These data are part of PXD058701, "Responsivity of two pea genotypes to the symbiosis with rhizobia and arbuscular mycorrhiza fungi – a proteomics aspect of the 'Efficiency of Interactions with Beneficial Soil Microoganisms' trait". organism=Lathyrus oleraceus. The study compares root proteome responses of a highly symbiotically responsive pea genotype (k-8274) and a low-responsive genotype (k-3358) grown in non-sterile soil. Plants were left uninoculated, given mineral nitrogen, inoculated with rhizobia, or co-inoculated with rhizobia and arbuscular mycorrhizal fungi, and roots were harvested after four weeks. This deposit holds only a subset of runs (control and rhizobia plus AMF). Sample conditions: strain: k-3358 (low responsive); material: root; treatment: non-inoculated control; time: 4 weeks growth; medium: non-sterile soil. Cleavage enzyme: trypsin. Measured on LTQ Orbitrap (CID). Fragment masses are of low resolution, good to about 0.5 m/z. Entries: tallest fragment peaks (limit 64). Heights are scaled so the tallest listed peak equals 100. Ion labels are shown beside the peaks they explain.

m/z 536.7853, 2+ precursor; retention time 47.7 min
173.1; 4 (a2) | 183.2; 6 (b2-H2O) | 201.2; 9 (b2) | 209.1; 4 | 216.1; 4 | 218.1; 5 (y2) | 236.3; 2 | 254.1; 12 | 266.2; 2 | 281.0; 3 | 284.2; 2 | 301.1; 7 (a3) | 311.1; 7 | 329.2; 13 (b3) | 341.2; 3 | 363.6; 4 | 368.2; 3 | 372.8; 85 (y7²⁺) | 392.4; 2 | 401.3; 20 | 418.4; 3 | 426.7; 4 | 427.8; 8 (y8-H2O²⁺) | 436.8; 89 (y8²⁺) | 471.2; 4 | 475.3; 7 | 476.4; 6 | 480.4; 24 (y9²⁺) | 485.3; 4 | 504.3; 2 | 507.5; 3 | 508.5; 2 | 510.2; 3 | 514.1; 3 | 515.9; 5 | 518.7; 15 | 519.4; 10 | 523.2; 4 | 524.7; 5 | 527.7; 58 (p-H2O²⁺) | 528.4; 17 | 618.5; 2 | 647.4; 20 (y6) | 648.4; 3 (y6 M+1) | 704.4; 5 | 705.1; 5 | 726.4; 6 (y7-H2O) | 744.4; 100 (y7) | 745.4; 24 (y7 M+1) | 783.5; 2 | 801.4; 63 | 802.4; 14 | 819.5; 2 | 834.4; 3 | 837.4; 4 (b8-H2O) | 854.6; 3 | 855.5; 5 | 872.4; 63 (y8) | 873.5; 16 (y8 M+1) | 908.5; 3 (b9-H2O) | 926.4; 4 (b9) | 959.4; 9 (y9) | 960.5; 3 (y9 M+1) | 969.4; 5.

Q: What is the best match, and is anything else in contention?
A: LSQPEKGDAK
Confidence: secure, 99%

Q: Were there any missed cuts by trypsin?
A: 1 missed: after K6.

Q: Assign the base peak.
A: m/z 744.4 is y7: the last 7 residues (PEKGDAK), charge 1+.

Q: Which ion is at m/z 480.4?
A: m/z: 480.4 | Ion: y9²⁺ | Description: the last 9 residues (SQPEKGDAK), charge 2+